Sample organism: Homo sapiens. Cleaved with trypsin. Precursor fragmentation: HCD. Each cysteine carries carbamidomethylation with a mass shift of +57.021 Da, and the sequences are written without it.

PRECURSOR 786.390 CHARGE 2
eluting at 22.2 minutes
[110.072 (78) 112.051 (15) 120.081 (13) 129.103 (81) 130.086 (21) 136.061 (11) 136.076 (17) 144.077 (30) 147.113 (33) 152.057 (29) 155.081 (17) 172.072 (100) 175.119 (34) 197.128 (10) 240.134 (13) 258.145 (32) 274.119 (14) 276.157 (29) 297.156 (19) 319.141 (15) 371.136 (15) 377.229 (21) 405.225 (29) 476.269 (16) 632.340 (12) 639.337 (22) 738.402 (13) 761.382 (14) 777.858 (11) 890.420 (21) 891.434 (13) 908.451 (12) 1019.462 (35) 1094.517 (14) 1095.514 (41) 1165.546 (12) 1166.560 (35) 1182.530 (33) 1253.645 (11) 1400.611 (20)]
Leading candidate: [Carbamyl]-QFSANDKVYTVEK
Match probability: 99%
PTMs: carbamylation on the N-terminus
Molecular formula: C69H106N18O24
Precursor neutral mass: 1570.765 Da
Residues the ladder does not order: S3-K7, T10-V11
Ion assignments:
- 120.081: F immonium
- 129.103: y1-18
- 130.086: y1-17
- 136.076: Y immonium
- 144.077: a1
- 147.113: y1
- 172.072: b1
- 258.145: y2-18
- 276.157: y2
- 319.141: b2
- 476.269: y4
- 639.337: y5
- 738.402: y6
- 1253.645: y11